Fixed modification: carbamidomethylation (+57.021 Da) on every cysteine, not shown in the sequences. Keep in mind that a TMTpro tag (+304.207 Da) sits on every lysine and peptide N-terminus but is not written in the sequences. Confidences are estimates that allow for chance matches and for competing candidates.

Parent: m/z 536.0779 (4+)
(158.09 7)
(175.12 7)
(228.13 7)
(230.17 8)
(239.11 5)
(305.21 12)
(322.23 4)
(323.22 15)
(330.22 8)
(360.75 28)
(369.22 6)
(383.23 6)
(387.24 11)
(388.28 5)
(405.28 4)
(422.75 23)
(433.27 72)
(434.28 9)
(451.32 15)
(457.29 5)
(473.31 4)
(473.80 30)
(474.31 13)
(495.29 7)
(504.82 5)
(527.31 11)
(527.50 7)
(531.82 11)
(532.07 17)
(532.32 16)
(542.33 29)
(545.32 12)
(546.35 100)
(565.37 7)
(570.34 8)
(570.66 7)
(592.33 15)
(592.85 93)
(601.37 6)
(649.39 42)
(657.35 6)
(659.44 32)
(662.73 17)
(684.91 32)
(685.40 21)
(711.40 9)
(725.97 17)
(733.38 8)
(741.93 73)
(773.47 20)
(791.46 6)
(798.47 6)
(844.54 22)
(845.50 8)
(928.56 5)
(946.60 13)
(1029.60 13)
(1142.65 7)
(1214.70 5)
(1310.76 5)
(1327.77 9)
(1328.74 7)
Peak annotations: 228.13 internal LN | 239.11 internal TH | 305.21 tag ion | 360.75 y3++ | 433.27 b1 | 451.32 y1 | 473.80 y5++ | 531.82 precursor-NH3++++ | 532.07 precursor-NH3++++ iso1 | 532.32 precursor-NH3++++ iso2 | 542.33 y6++ | 546.35 b2 | 570.34 y12+++ | 592.85 y7++ | 649.39 y8++ | 659.44 b3 | 684.91 y9++ | 711.40 b10++ | 741.93 y10++ | 773.47 b4 | 798.47 y11++
First choice: QLLNAITHPEIRK
Estimated confidence: 99%
Calculated mass: 2140.2978 Da
Share of listed intensity explained: 63%
Bond coverage: 10 of 12
Source protein: Dephospho-CoA kinase domain-containing protein (DCAKD, Q8WVC6)
Measured neutral mass: 2140.282 Da

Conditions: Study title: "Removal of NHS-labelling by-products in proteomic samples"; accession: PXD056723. The study covers Homo sapiens and Bos taurus. Recorded for this sample: strain: Expi293; material: cell line tryptic peptides; treatment: Tris quench. Proteolysis was carried out with trypsin. Acquisition: HCD on Orbitrap Ascend.